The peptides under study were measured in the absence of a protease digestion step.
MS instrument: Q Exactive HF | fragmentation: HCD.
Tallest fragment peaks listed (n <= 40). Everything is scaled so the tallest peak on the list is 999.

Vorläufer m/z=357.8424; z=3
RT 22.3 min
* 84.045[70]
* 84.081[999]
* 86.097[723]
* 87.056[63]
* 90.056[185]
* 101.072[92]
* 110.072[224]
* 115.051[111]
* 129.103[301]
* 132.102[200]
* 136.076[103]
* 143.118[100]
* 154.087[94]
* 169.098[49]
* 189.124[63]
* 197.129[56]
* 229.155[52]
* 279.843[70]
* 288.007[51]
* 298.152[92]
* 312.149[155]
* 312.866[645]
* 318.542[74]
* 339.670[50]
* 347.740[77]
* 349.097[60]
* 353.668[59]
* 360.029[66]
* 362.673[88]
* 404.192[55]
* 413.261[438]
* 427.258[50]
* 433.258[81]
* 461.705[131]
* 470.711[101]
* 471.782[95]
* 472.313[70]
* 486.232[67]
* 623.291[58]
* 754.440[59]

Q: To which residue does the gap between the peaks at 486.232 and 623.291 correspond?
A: The match is histidine (H): gap 137.059, residue mass 137.059.

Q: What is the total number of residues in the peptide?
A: Residues: 9.

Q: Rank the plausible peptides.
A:
1) REEAHTTDL (99%)

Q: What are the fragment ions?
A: 84.045 is imm. E-H2O, 86.097 is imm. L/I, 110.072 is imm. H, 132.102 is y1, 312.149 is b5²⁺, 353.668 is b6-H2O²⁺, 362.673 is b6²⁺, 404.192 is b7-H2O²⁺, 461.705 is b8-H2O²⁺, 470.711 is b8²⁺, 486.232 is b4, 623.291 is b5

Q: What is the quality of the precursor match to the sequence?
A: With a calculated m/z of 357.8404, the error comes to +5.7 ppm.

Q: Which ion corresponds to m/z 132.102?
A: mz=132.102; ion=y1; description=the last residue (L), charge 1+

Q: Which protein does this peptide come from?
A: Cortactin-binding protein 2 (CTTNBP2, Q8WZ74), residues 247 to 255.